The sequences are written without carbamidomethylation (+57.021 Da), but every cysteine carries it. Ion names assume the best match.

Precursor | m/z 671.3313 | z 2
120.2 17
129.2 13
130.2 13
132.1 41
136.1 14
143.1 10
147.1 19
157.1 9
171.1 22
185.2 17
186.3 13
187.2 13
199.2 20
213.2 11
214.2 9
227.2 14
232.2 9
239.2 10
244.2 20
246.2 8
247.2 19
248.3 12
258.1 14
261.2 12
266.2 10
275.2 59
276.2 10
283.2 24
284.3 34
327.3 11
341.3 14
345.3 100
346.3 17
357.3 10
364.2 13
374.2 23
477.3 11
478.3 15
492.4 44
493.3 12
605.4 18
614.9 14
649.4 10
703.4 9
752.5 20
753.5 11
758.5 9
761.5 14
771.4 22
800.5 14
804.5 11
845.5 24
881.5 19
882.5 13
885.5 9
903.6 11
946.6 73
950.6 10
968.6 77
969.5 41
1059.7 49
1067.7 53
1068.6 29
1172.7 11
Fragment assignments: 120.2 immonium F, 129.2 y1-H2O, 147.1 y1, 247.2 a2, 248.3 y2, 258.1 b2-NH3, 275.2 b2, 327.3 y3-H2O, 345.3 y3, 374.2 b3, 492.4 y4, 493.3 y4 iso1, 605.4 y5, 752.5 y6, 753.5 y6 iso1, 881.5 y7, 882.5 y7 iso1, 950.6 y8-H2O, 968.6 y8, 969.5 y8 iso1, 1067.7 y9, 1068.6 y9 iso1
Match: NCVSEFIFPTK
How sure: almost certain
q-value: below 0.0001
Organism: Nitrosopumilus maritimus
Measured neutral mass: 1340.648 Da
Order taken from the database: N1-C2

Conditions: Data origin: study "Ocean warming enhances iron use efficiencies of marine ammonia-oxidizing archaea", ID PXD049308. The biological material was derived from Nitrosopumilus maritimus SCM1. The sample: strain: SCM1; material: whole cells; medium: trace metal clean medium with 1 mM ammonia. The peptides come from proteins digested with trypsin. The instrument in this experiment was Orbitrap Fusion. Fragment tolerance: 0.5 m/z.